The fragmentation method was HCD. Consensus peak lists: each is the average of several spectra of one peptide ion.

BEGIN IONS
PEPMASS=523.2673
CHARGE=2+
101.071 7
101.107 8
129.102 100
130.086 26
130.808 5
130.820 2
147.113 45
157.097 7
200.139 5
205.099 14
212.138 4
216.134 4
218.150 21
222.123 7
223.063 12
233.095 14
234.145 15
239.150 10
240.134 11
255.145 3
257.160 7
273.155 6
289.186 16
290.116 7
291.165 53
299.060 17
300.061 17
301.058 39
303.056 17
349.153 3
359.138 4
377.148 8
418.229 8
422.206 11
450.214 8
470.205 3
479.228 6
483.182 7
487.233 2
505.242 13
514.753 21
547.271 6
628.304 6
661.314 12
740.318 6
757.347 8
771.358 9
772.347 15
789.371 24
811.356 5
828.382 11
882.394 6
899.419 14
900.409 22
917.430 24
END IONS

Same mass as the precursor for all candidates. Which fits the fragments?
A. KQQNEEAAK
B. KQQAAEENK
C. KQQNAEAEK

A. b and y ions matched: 14 for A, 7 for B and 8 for C.

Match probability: 0.99
Matched peaks: 101.071 [Imm-Q] | 101.107 [a1] | 129.102 [y1-H2O] | 130.086 [y1-NH3] | 147.113 [y1] | 200.139 [y2-H2O] | 218.150 [y2] | 239.150 [b2-H2O] | 240.134 [b2-NH3] | 257.160 [b2] | 289.186 [y3] | 418.229 [y4] | 450.214 [b8²⁺] | 514.753 [p-NH3²⁺] | 547.271 [y5] | 628.304 [b5] | 661.314 [y6] | 740.318 [b6-NH3] | 757.347 [b6] | 771.358 [y7-H2O] | 772.347 [y7-NH3] | 789.371 [y7] | 811.356 [b7-NH3] | 828.382 [b7] | 882.394 [b8-NH3] | 899.419 [b8] | 900.409 [y8-NH3] | 917.430 [y8]